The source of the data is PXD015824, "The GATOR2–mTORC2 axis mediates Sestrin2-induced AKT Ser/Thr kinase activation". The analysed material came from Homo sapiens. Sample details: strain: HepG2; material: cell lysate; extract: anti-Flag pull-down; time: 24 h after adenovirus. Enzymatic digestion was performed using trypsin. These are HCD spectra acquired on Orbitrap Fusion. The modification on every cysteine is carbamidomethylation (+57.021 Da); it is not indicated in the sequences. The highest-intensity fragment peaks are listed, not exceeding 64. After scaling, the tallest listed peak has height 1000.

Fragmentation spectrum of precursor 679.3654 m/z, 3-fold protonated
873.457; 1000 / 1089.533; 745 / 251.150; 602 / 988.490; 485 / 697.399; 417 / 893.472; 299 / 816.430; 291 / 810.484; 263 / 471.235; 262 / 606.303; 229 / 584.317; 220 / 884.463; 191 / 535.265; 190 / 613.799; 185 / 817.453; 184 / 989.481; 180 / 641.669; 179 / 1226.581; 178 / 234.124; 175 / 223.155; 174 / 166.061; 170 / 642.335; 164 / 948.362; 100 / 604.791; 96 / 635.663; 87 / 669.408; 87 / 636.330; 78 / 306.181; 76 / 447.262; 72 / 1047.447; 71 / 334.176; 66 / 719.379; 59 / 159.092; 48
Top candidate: not identified